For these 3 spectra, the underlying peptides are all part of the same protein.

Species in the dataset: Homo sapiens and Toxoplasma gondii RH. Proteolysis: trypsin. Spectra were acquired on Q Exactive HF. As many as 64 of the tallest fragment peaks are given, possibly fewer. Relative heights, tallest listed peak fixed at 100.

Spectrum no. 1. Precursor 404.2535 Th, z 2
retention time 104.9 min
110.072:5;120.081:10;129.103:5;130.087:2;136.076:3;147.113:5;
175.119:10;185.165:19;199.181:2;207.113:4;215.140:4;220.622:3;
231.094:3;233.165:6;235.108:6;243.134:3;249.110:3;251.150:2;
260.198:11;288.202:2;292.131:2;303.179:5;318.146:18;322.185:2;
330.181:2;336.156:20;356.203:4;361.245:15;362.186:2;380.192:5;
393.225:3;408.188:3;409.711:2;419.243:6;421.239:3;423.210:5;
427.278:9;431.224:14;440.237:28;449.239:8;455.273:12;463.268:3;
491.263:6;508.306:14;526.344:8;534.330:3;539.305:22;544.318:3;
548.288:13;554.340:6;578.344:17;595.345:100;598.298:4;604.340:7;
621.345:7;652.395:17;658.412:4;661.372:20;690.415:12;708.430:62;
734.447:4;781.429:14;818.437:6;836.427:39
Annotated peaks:
y1	147.11
y2	260.20
y3	361.25
y5	595.35
y6	708.43
y1-18	129.10
y1-17	130.09
y6-18	690.42
a2	185.17
internal-SFT-18	318.15
internal-SFT	336.16
internal-LSFT	449.24
immonium F	120.08
Call: VLSFTLK [99%]

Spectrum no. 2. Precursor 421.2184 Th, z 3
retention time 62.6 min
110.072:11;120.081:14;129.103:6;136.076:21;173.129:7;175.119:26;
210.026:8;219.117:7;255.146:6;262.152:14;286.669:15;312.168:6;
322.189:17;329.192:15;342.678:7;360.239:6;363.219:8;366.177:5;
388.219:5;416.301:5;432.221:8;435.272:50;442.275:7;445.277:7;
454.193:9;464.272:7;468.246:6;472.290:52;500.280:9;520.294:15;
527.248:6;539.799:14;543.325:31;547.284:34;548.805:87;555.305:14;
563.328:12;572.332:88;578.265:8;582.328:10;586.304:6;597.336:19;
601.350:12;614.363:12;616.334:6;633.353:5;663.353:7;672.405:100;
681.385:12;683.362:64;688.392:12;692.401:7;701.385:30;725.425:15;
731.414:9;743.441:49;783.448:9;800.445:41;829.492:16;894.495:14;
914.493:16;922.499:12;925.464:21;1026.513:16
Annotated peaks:
y1	175.12
y2	322.19
y3	435.27
y4	572.33
y4^2	286.67
y6	800.45
y7	914.49
y4-17	555.31
y9-18^2	548.81
b5-64	527.25
a2	219.12
internal-EVH	366.18
immonium H	110.07
immonium F	120.08
Call: M[Oxidation]VTNEVHIFR [99%]

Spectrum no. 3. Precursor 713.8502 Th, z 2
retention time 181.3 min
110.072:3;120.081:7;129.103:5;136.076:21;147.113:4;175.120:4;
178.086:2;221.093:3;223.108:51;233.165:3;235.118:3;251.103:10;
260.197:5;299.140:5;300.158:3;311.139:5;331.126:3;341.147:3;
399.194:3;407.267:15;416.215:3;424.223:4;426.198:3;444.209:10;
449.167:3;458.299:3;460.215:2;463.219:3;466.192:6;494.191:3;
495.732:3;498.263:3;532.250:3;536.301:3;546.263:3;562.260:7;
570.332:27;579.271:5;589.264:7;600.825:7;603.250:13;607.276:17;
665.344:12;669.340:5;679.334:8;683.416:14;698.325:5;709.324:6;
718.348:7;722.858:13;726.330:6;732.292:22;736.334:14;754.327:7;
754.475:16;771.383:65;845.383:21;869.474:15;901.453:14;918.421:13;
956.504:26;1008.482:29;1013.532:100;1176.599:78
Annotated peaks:
y1	147.11
y2	260.20
y3	407.27
y4	570.33
y5	683.42
y7	869.47
y8	956.50
y9	1013.53
y10	1176.60
b2	251.10
y1-18	129.10
y9-18^2	498.26
a2	223.11
internal-YG	221.09
internal-DAL	300.16
internal-YF	311.14
internal-GSDA	331.13
internal-LYF	424.22
internal-DALY	463.22
immonium F	120.08
immonium Y	136.08
Call: SYYGSDALYFLK [99%]

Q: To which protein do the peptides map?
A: Eukaryotic translation initiation factor 2A (BN1205_075720, A0A125YPC2, Toxoplasma gondii).

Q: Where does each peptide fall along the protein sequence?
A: VLSFTLK (139-145), MVTNEVHIFR (167-176), SYYGSDALYFLK (290-301).

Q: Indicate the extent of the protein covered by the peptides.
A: They account for 29 of the protein's 594 residues (5%).